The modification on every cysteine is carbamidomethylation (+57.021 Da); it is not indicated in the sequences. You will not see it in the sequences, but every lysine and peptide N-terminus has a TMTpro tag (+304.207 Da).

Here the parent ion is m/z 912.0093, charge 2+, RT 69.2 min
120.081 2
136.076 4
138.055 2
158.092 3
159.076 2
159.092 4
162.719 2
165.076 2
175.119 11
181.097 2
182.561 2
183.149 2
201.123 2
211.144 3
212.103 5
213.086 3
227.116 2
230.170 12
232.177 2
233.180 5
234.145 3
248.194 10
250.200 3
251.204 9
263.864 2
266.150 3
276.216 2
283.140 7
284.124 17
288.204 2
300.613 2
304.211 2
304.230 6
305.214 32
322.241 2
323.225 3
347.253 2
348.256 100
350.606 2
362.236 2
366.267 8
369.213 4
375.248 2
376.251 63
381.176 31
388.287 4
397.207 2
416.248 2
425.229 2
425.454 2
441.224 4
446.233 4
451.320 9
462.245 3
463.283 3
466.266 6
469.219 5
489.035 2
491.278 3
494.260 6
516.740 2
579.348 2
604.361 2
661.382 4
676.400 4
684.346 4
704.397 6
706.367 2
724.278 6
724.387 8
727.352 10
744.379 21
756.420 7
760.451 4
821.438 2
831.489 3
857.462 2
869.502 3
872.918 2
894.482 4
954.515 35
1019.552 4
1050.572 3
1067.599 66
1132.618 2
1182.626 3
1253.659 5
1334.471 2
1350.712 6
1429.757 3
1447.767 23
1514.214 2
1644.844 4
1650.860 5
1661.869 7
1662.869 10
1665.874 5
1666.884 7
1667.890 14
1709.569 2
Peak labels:
y1-NH3 158.092
immonium W 159.092
y1 175.119
internal LP-CO 183.149
internal LP 211.144
internal PGG 212.103
internal PPA 266.150
internal PGGA 283.140
internal PAD 284.124
whole tag 305.214
a1 348.256
b1 376.251
internal PPAD 381.176
internal PADL 397.207
y3 462.245
internal PGGAW 469.219
internal PPADL 494.260
y14^2+ 724.387
y7-NH3 727.352
y7 744.379
b5 756.420
y8 857.462
b6 869.502
y9 954.515
y10-NH3 1050.572
y10 1067.599
y11 1182.626
y12 1253.659
y13 1350.712
y14-H2O 1429.757
y14 1447.767
ID: APPADLPLPGGAWTR [almost certain]
Modifications: only the fixed ones
Elemental formula: C78[13C]7H132N20[15N]2O22
Theoretical neutral mass: 1822.0062 Da
Explained intensity: 66%
Cleavages seen: 10 of 14

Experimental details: Source organism: Rattus norvegicus. Conditions of this sample: material: whole brain. The digest was prepared with trypsin. Data were collected with HCD fragmentation on Orbitrap Fusion.